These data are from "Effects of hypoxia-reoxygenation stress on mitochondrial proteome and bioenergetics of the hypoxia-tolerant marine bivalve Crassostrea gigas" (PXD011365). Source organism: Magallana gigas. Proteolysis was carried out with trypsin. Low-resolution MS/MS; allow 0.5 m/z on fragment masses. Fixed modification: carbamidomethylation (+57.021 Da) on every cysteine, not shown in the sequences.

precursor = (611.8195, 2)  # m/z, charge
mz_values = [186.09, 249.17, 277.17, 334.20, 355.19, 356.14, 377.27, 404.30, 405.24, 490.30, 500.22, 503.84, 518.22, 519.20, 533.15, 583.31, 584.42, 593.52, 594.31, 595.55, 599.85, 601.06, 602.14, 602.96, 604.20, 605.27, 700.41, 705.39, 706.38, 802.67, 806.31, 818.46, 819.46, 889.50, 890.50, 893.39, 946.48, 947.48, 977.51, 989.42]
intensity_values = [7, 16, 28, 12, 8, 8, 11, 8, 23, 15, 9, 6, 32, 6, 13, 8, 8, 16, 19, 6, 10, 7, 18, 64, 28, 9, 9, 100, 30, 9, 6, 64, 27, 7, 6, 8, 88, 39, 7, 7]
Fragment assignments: 404.30 (y4) | 533.15 (y5) | 705.39 (y7) | 818.46 (y8) | 889.50 (y9) | 946.48 (y10) | 277.17 (b2) | 334.20 (b3) | 405.24 (b4) | 518.22 (b5) | 989.42 (b10) | 500.22 (b5-H2O) | 249.17 (a2) | 377.27 (a4) | 490.30 (a5) | 602.96 (precursor-H2O 2+) | 519.20 (b5 isotope) | 706.38 (y7 isotope) | 947.48 (y10 isotope)
Interpretation: FEGAITAEAVSK
Probability correct: 0.99
Other candidates: n/a
Modified residues: none | Monoisotopic mass: 1221.6241 Da | Precursor mass error: +0.3 ppm | Intensity explained: 71% | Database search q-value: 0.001 | Neutral mass: 1221.624 Da | Specificity: one end was not made by the enzyme